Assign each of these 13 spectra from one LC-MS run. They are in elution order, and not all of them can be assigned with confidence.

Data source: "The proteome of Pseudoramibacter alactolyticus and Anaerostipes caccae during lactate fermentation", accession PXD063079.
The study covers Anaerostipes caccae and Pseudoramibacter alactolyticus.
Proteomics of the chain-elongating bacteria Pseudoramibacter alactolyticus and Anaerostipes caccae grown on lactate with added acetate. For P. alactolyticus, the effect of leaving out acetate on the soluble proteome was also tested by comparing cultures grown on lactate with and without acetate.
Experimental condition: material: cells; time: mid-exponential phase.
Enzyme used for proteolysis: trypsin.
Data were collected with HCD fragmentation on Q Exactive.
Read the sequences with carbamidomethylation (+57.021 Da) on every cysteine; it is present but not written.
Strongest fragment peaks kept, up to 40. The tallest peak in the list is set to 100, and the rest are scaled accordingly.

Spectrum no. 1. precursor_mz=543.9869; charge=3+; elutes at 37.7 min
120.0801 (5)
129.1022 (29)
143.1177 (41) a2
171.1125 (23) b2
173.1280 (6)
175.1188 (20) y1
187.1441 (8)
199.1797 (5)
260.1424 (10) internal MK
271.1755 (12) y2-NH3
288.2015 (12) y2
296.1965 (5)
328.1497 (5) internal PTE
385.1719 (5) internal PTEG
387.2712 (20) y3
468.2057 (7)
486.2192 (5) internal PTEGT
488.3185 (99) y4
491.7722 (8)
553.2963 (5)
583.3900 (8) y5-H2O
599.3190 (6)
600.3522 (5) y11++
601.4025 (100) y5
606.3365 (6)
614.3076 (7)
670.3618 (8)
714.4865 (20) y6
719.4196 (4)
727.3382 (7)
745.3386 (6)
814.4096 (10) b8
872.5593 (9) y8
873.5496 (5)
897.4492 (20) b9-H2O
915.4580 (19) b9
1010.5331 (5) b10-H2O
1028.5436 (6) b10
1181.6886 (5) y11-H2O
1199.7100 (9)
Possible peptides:
* AVMKPTEGTILTVIR via the M+1 peak 0.99
Molecular formula: C72H129N19O21S; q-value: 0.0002; Observed mass: 1628.939 Da (M+1 peak)

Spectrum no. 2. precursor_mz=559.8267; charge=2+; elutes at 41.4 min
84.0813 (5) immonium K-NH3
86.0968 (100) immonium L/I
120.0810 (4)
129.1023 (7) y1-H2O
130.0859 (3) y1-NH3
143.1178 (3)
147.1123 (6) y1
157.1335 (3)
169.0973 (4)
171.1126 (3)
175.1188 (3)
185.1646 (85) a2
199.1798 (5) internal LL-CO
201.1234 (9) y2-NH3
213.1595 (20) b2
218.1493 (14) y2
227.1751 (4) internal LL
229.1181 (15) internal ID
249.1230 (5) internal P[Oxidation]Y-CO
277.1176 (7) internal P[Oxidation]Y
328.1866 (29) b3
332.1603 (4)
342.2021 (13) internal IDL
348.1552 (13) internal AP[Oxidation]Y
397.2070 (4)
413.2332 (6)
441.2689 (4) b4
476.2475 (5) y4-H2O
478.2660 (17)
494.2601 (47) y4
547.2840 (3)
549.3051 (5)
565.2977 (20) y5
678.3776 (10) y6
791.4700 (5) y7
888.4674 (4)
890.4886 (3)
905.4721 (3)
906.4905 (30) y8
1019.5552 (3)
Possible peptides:
* VIDLLAP[Oxidation]YAK 0.60
Observed mass: 1117.639 Da

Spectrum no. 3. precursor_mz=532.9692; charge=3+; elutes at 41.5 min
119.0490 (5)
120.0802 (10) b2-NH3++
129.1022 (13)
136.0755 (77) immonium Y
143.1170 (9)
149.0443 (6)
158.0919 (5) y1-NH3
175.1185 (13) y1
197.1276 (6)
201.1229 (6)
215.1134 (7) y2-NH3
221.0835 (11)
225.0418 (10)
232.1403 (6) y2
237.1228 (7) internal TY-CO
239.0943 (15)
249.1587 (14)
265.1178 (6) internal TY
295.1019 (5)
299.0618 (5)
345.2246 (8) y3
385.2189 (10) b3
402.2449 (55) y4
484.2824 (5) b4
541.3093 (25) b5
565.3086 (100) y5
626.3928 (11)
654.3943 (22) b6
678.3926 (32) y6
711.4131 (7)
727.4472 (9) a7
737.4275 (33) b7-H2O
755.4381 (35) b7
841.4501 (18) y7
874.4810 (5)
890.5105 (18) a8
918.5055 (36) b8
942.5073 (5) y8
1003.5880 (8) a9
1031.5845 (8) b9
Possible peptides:
* RVEVGLTYIYGIGR via the M+1 peak 0.99
Molecular formula: C73H118N20O20; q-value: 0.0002; Observed mass: 1595.886 Da (M+1 peak)

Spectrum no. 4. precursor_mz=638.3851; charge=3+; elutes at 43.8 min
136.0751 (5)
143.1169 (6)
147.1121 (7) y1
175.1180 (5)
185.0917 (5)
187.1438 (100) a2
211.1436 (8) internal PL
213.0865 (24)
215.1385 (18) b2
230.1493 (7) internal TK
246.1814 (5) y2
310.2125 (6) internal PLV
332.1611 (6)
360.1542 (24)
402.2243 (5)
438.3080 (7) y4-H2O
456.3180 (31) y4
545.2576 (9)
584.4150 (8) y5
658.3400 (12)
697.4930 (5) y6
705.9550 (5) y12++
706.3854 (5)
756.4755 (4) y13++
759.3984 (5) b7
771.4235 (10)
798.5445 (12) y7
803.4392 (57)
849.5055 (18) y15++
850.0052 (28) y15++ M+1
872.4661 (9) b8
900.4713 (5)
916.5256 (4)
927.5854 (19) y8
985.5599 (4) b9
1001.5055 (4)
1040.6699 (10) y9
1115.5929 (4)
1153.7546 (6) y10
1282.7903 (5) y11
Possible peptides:
* TIGETKELIETLKPLVK via the M+1 peak 0.99
Molecular formula: C87H154N20O27; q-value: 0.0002; Observed mass: 1912.133 Da (M+1 peak)

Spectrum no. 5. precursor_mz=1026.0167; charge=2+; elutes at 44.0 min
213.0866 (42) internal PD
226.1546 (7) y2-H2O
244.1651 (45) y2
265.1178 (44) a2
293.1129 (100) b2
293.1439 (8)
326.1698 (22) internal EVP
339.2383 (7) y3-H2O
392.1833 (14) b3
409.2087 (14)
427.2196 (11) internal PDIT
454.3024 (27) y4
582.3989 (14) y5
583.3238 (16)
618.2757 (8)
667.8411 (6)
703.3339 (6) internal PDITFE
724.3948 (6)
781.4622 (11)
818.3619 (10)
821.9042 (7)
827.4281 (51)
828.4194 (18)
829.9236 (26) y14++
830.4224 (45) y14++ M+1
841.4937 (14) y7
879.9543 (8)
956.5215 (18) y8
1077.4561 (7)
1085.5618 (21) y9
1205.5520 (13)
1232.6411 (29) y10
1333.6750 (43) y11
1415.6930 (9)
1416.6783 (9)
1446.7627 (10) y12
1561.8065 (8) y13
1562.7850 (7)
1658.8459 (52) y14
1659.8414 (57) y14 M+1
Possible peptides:
* YEVPDITFEDMQKPLPK via the M+1 peak 0.99
Molecular formula: C94H144N20O29S; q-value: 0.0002; Observed mass: 2050.019 Da (M+1 peak)

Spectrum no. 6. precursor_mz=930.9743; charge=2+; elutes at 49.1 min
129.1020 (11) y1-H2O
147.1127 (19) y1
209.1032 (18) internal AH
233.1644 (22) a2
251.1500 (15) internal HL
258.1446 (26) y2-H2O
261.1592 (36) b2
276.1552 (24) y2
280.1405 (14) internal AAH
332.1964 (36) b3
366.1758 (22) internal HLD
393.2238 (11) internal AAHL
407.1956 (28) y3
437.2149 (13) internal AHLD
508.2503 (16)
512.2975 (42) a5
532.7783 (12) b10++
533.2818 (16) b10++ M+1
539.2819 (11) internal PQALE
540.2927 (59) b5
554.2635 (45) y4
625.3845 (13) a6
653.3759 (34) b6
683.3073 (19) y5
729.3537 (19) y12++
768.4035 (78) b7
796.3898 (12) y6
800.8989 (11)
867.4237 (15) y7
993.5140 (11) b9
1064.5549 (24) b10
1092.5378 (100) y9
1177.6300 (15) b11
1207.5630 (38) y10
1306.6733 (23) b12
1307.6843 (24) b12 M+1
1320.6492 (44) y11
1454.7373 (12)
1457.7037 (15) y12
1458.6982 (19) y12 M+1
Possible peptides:
* LFAAHLDPQALEFMEK via the M+1 peak 0.99
Molecular formula: C86H130N20O24S; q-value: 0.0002; Observed mass: 1859.934 Da (M+1 peak)

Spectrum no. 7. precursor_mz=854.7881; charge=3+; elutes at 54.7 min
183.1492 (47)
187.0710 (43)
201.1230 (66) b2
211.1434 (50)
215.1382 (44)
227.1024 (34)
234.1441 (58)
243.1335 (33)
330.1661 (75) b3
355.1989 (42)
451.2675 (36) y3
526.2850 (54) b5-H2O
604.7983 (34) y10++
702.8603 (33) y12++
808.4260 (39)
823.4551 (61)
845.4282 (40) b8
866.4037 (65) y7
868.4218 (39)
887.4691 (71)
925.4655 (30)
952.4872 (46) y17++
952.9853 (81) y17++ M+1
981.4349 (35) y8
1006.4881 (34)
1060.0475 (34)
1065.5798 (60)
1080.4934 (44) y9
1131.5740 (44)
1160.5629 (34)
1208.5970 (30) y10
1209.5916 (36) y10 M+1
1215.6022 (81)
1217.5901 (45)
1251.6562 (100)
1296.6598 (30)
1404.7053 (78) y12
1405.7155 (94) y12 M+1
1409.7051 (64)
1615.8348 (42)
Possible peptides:
* SIELTIMGTPLPVKVDGNEDYIR via the M+2 peak 0.90
Molecular formula: C113H186N28O37S; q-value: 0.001; Observed mass: 2561.342 Da (M+2 peak)

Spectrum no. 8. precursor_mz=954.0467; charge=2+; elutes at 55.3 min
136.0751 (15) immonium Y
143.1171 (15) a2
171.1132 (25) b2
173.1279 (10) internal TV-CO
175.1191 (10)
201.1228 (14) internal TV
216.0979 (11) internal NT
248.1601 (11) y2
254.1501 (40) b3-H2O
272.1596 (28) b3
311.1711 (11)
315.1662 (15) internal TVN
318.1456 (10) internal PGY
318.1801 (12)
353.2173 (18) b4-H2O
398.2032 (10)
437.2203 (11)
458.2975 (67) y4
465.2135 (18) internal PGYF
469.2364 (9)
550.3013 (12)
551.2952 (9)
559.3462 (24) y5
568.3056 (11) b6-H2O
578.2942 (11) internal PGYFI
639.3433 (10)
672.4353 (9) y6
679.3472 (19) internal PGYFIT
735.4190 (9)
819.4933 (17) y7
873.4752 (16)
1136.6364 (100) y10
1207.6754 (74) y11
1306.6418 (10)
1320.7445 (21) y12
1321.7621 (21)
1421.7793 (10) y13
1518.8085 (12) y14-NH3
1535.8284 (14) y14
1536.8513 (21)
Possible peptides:
* GITVNTIAPGYFITPLTK via the M+1 peak 0.99
Molecular formula: C90H144N20O25; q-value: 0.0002; Observed mass: 1906.079 Da (M+1 peak)

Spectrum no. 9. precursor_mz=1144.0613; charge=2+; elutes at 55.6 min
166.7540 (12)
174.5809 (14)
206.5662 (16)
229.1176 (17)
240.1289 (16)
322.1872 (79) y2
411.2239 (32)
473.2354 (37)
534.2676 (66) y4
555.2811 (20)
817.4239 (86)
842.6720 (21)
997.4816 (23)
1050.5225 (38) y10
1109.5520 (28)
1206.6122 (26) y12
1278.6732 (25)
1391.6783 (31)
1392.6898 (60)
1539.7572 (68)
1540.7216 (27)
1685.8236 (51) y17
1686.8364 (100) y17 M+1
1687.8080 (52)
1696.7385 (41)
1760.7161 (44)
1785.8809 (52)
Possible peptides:
* ASDN[Deamidated]IVFFGGAGVSTASGIPDFR via the M+1 peak 0.70
* ASDNIVFFGGAGVSTASGIPDFR via the M+2 peak 0.20
Observed mass: 2286.108 Da (M+1 peak)

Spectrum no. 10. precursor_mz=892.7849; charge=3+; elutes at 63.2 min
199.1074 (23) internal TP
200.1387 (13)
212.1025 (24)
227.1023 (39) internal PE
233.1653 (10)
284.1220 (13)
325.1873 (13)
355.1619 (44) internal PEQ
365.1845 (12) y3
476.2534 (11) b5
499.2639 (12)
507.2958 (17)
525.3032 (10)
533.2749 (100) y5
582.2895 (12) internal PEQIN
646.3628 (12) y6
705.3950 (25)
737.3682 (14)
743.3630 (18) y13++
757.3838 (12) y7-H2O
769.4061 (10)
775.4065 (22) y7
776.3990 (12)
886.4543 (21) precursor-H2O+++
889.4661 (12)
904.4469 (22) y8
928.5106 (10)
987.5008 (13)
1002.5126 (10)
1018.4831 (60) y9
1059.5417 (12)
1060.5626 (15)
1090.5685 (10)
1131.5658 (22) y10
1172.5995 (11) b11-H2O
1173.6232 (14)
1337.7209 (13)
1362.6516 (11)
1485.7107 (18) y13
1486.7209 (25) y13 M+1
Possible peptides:
* GGTFLLNTVWTPEQINEELPASMK via the M+1 peak 0.80
* GGTFLLN[Deamidated]TVWTPEQINEELPASMK 0.10
Observed mass: 2675.333 Da (M+1 peak)

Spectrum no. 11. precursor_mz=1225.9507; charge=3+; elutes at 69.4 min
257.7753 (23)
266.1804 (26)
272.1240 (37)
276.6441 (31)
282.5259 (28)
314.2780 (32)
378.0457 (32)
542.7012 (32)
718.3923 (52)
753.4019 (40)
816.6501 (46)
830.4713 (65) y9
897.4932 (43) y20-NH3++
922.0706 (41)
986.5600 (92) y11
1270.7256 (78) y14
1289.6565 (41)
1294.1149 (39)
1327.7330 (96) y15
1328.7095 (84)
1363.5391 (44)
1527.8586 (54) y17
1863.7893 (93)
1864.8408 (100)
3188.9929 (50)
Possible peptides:
* TTTSSMIATLLHCAEMDPSVSIGGNIGVIGGNATLGK via the M+2 peak 0.60
Observed mass: 3674.830 Da (M+2 peak)

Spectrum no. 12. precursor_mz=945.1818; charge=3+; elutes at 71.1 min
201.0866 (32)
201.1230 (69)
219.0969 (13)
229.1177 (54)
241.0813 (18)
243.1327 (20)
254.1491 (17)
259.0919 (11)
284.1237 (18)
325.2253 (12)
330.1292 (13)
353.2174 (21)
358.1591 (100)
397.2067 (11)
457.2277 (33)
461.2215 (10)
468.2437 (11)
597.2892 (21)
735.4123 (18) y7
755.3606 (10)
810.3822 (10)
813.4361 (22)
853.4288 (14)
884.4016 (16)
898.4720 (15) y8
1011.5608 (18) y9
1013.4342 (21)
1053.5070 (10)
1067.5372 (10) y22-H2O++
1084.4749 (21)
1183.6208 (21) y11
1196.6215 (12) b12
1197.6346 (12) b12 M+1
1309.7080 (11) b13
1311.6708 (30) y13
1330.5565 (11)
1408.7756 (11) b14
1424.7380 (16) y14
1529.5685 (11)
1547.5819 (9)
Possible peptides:
* KLLNLVGGGDDNIVLGAGDLYVTVFGGR via the M+1 peak 0.90
Molecular formula: C127H206N34O39; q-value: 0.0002; Observed mass: 2832.524 Da (M+1 peak)

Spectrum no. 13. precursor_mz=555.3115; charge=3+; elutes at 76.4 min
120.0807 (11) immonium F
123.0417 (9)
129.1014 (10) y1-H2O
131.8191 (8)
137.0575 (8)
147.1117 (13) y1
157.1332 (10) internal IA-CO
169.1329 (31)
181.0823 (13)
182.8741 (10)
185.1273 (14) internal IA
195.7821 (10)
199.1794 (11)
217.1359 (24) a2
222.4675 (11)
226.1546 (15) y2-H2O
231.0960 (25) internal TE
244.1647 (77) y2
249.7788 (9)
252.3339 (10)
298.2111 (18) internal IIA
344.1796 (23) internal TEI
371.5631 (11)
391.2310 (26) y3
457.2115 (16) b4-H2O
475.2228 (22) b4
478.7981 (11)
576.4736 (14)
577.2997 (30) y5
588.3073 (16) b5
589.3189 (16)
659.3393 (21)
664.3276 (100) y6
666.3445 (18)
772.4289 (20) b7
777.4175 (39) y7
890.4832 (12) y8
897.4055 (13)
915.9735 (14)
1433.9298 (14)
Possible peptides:
* LMTEIIALISGEFPK via the M+2 peak 0.99
Molecular formula: C77H128N16O22S; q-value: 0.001; Observed mass: 1662.913 Da (M+2 peak)